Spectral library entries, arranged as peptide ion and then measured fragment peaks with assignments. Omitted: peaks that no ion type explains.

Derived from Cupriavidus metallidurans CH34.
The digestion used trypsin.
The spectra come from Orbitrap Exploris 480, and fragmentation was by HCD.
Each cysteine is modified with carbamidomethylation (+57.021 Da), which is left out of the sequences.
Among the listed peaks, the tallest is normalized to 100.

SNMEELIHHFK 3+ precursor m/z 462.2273
147.113 | 100 "y1"
174.087 | 2 "a2"
202.082 | 3 "b2"
294.181 | 2 "y2"
431.240 | 5 "y3"
568.304 | 2 "y4"
Reliability: strong, 90%

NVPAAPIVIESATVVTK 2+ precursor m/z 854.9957
169.097 | 90 "int. PA"
183.149 | 21 "int. PI-CO"
186.124 | 88 "a2"
211.144 | 21 "int. PI"
214.118 | 23 "b2"
240.134 | 100 "int. PAA"
248.160 | 12 "y2"
282.182 | 5 "int. API"
310.213 | 24 "int. PIV"
311.173 | 6 "b3"
337.188 | 9 "int. PAAP"
347.227 | 10 "y3"
365.184 | 3 "b4-NH3"
381.249 | 6 "int. APIV"
423.297 | 6 "int. PIVI"
425.250 | 7 "a5"
446.296 | 4 "y4"
450.269 | 13 "int. PAAPI"
453.243 | 9 "b5"
547.342 | 7 "y5"
549.339 | 11 "int. PAAPIV"
552.339 | 10 "int. PIVIE"
618.384 | 6 "y6"
628.875 | 19 "y12++"
639.369 | 5 "int. PIVIES"
664.388 | 7 "y13++"
705.416 | 15 "y7"
748.439 | 10 "y15++"
834.456 | 29 "y8"
947.540 | 42 "y9"
1046.608 | 40 "y10"
1159.691 | 11 "y11"
1238.736 | 4 "y12-H2O"
1256.745 | 80 "y12"
1327.784 | 15 "y13"
1398.820 | 6 "y14"
1495.869 | 26 "y15"
Reliability: very strong, 99%